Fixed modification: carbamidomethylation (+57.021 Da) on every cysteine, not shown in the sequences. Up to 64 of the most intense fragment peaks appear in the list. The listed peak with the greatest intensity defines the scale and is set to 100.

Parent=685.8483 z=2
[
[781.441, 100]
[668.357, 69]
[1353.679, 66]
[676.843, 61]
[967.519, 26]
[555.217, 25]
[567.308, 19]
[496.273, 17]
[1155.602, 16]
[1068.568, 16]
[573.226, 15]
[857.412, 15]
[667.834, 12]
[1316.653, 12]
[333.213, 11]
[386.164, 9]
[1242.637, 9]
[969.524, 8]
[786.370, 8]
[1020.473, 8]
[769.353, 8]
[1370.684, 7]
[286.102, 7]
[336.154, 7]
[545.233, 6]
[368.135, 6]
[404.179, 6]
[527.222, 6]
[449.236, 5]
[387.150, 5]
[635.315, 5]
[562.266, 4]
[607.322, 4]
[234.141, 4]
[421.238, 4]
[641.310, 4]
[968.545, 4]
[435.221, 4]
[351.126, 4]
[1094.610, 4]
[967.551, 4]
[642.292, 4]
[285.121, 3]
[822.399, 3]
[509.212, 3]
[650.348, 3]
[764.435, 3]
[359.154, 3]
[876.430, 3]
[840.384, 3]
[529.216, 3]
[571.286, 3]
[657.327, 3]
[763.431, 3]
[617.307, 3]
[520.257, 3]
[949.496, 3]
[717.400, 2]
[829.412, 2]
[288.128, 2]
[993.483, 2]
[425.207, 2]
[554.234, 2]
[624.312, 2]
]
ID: QSSTWLTAYVSK, firm, 99%
Mods: none | Molecular formula: C62H95N15O20 | Calculated mass: 1369.6878 Da | Precursor error: -4.2 ppm | Intensity explained: 66% | Cleavages seen: 10 of 11 | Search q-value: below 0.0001 | Precursor neutral mass: 1369.682 Da
Annotation:
| m/z | ion |
|---|---|
| 234.141 | y2+ |
| 285.121 | b3-H2O+ |
| 286.102 | b3-NH3+ |
| 333.213 | y3+ |
| 336.154 | internal-TAY |
| 386.164 | b4-H2O+ |
| 387.150 | b4-NH3+ |
| 404.179 | b4+ |
| 435.221 | internal-TAYV |
| 449.236 | internal-LTAY |
| 496.273 | y4+ |
| 567.308 | y5+ |
| 573.226 | b5-NH3+ |
| 650.348 | y6-H2O+ |
| 668.357 | y6+ |
| 676.843 | precursor-H2O++ |
| 763.431 | y7-H2O+ |
| 781.441 | y7+ |
| 786.370 | b7-H2O+ |
| 857.412 | b8-H2O+ |
| 949.496 | y8-H2O+ |
| 967.519 | y8+ |
| 1020.473 | b9-H2O+ |
| 1068.568 | y9+ |
| 1155.602 | y10+ |
| 1242.637 | y11+ |
| 1370.684 | precursor+ |

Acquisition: Digestion of the proteins employed trypsin. Which instrument? timsTOF Pro.